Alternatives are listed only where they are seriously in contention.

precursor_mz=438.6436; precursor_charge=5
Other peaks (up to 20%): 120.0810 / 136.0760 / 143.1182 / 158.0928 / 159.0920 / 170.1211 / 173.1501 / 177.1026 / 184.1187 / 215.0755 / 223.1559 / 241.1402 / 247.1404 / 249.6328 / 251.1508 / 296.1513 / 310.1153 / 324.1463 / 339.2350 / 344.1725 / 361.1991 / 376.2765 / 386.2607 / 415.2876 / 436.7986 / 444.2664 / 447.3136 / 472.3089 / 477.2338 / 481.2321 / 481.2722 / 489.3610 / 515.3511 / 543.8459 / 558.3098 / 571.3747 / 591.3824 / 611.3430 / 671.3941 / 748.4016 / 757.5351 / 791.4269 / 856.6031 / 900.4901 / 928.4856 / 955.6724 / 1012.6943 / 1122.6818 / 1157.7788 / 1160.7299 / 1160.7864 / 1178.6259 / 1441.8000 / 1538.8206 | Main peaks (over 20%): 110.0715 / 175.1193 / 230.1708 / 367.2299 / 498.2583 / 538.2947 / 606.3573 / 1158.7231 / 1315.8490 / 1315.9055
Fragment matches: 110.0715 (Imm-H); 120.0810 (Imm-F); 158.0928 (y1-NH3+); 159.0920 (Imm-W); 175.1193 (y1+); 184.1187 (b1++); 230.1708 (whole tag); 241.1402 (b2++); 249.6328 (y3++); 310.1153 (internal GDH); 339.2350 (a1+); 344.1725 (y2-NH3+); 361.1991 (y2+); 367.2299 (b1+); 472.3089 (internal GK[TMT6plex]G); 481.2321 (y3-NH3+); 481.2722 (b2+); 498.2583 (y3+); 538.2947 (b3+); 611.3430 (y4+); 748.4016 (y5+); 1122.6818 (b7+); 1441.8000 (b10+); 1538.8206 (y11+)
Sequence: [TMT6plex]-HNGLGK[TMT6plex]GFGDHIHWR
Chance of being right: 99%
Mods: a TMT 6/10/11-plex tag on the N-terminus and a TMT 6/10/11-plex tag on K6 | Formula: C94[13C]8H151N29[15N]2O23 | Mass error: +0.4 ppm | Backbone bonds with an ion: 10 of 14 | Neutral mass: 2188.182 Da | Stretches of unproven order: G5-G7, F8-D10

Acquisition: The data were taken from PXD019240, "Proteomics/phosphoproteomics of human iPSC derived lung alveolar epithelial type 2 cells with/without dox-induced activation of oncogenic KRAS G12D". Sampled organism(s): Homo sapiens. Conditions of this sample: strain: iPSC line with NKX2-1 GFP and SFTPC tdTomato reporters; material: iPSC-derived alveolar epithelial type 2 cells; genotype: doxycycline-inducible KRAS G12D in AAVS1; extract: whole proteome; tmt mix: doxycycline vs vehicle. Proteins were proteolysed with trypsin. Acquisition was done on Q Exactive HF-X. These are deconvoluted peaks, so an ion of higher charge, the precursor included, can appear at its 1+ m/z.